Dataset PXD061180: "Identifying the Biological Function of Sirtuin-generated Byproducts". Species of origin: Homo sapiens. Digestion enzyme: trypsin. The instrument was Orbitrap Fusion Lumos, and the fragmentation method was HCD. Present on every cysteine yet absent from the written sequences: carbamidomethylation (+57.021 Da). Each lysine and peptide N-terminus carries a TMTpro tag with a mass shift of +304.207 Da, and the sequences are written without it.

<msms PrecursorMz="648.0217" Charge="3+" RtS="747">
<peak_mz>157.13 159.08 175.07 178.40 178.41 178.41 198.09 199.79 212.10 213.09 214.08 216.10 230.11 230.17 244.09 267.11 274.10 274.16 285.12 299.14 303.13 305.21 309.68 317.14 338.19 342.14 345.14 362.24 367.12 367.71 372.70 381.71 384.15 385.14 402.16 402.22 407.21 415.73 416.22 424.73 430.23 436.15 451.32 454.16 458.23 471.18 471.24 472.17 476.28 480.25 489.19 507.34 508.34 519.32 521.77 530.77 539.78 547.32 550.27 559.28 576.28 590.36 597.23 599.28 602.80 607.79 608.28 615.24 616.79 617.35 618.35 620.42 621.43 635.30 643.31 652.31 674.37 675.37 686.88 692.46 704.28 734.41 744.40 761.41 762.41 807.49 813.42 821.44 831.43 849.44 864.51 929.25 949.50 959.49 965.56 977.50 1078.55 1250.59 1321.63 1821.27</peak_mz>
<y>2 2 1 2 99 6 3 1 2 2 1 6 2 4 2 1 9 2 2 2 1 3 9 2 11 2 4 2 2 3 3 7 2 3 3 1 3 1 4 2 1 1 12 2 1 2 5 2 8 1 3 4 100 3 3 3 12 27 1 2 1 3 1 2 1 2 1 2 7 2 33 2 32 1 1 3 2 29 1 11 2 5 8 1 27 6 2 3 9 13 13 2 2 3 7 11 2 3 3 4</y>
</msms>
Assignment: GNAAGSSQTGDALGK 99%
PTMs: only the fixed ones
Monoisotopic mass: 1941.0413 Da
Precursor error: +1.0 ppm
Species: Homo sapiens
Neutral mass: 1941.043 Da
Peak annotations:
508.34,y2
618.35,b4
621.43,y3
675.37,b5
762.41,b6
547.32,b3
849.44,b7
864.51,y6
451.32,y1
977.50,b8
692.46,y4
831.43,b7-H2O
274.10,internal TGD
476.28,b2
744.40,b6-H2O
965.56,y7
807.49,y5
216.10,internal SQ
734.41,a6
345.14,internal TGDA
1250.59,b11
519.32,a3
590.36,a4
959.49,b8-H2O
402.16,internal QTGD
821.44,a7
305.21,tag ion
198.09,internal SQ-H2O
1321.63,b12
230.11,internal QT
317.14,internal SQT
212.10,internal QT-H2O
949.50,a8
159.08,internal TG
244.09,internal GDA
362.24,b1
1078.55,b9
299.14,internal SQT-H2O
285.12,internal SSQ-H2O
175.07,internal SS
303.13,internal SSQ